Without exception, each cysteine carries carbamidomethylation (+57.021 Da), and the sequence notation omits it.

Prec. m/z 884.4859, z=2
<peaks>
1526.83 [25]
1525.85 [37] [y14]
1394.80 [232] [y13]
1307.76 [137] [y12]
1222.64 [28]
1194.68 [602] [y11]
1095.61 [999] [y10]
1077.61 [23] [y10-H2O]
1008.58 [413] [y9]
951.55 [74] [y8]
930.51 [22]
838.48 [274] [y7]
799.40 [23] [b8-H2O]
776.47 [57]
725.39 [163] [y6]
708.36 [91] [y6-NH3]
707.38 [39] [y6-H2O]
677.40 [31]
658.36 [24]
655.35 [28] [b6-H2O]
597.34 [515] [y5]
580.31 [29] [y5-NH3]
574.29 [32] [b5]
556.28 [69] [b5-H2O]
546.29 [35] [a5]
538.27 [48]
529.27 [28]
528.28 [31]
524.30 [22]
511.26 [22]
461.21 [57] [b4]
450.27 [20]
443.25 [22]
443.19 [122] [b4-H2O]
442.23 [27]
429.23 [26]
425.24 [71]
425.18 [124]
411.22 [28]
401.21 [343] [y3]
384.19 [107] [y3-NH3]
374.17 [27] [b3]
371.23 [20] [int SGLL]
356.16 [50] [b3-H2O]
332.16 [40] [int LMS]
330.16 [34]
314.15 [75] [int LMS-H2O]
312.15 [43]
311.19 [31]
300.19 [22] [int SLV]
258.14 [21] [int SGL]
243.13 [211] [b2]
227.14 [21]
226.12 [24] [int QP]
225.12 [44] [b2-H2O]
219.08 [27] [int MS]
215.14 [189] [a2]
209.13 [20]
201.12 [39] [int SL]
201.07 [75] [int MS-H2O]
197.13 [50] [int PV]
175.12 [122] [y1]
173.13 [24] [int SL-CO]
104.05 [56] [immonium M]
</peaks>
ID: ELMSLVSGLLQPVPER (99%)
Mods: none
Monoisotopic mass: 1766.9601 Da
Mass error: -1.6 ppm
Matched intensity: 87%
Backbone bonds with an ion: 12 of 15
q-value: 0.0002
Measured neutral mass: 1766.957 Da
Residues the ladder does not order: E1-L2, P12-V13, P14-E15

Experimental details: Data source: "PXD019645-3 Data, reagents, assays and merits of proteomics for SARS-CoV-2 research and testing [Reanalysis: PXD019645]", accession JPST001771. Sample details: material: cells. Protein cleavage by trypsin. The mass spectrometer was Orbitrap Fusion Lumos.